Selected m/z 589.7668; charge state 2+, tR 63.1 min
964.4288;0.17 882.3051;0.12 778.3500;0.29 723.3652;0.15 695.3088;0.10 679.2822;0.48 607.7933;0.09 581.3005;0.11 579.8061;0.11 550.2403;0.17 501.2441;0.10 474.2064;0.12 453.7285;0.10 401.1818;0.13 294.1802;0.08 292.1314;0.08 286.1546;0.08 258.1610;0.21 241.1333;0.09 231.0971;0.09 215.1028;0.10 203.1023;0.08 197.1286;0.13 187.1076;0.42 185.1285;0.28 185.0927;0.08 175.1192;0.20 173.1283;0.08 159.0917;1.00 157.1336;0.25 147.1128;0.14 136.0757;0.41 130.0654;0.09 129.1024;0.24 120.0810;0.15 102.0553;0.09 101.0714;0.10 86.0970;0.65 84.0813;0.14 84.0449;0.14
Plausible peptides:
* DVWVENTC(cam)R 0.99
Chemical formula: C49H75N15O17S | Calculated monoisotopic mass: 1177.5186 Da | Mass error: +0.4 ppm | Bonds covered: 5 of 8 | Termini: one end was not made by the enzyme | Order not shown by the fragments: D1-V2, N6-C8
Ions assigned:
964.4288;0.17(y7) 882.3051;0.12(none) 778.3500;0.29(y6) 723.3652;0.15(none) 695.3088;0.10(none) 679.2822;0.48(y5) 607.7933;0.09(none) 581.3005;0.11(none) 579.8061;0.11(none) 550.2403;0.17(y4) 501.2441;0.10(none) 474.2064;0.12(y7-NH3^2) 453.7285;0.10(none) 401.1818;0.13(b3) 294.1802;0.08(none) 292.1314;0.08(none) 286.1546;0.08(int(VW)) 258.1610;0.21(int(VW-CO)) 241.1333;0.09(none) 231.0971;0.09(none) 215.1028;0.10(b2) 203.1023;0.08(none) 197.1286;0.13(none) 187.1076;0.42(a2) 185.1285;0.28(none) 185.0927;0.08(none) 175.1192;0.20(y1) 173.1283;0.08(none) 159.0917;1.00(imm. W) 157.1336;0.25(none) 147.1128;0.14(none) 136.0757;0.41(none) 130.0654;0.09(none) 129.1024;0.24(none) 120.0810;0.15(none) 102.0553;0.09(imm. E) 101.0714;0.10(none) 86.0970;0.65(none) 84.0813;0.14(none) 84.0449;0.14(imm. E-H2O)

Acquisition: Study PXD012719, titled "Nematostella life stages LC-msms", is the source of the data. The sample under study is from Nematostella vectensis. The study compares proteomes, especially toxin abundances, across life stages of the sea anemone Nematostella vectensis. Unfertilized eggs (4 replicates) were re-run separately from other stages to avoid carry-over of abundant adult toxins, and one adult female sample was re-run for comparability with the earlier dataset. Proteins were digested with trypsin. The fragmentation method was HCD, and the measurements were made on Q Exactive.